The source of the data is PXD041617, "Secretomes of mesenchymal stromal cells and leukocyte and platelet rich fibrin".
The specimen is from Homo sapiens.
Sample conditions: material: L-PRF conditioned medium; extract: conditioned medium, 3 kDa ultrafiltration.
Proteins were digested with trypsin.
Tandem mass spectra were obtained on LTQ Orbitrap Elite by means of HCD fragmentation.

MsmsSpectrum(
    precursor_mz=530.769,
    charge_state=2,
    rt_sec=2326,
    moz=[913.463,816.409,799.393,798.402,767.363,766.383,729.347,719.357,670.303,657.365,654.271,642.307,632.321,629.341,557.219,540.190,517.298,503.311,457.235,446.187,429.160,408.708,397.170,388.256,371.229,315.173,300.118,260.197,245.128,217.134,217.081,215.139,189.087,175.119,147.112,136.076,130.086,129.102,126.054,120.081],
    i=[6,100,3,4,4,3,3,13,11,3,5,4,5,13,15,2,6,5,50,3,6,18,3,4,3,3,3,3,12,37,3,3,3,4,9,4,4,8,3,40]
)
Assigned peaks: 147.11 y1 +K, 260.20 y2 +L, 388.26 y3 +Q, 517.30 y4 +E, 632.32 y5 +D, 719.36 y6 +S, 816.41 y7 +P, 408.71 y7++, 913.46 y8 +P, 457.24 y8++, 245.13 b2 +FP, 129.10 y1-H2O, 130.09 y1-NH3, 371.23 y3-NH3, 798.40 y7-H2O, 217.13 a2, 300.12 int PSD, 397.17 int PPSD, 429.16 int PSDE, 557.22 int PSDEQ, 654.27 int PPSDEQ, 670.30 int PSDEQL, 120.08 immonium F
Match: FPPSDEQLK
Probability: 99%
Chemical formula: C48H73N11O16
Share of listed intensity explained: 85%
Precursor neutral mass: 1059.523 Da
Specificity: one end was not made by the enzyme
Residues whose order the peaks leave open: none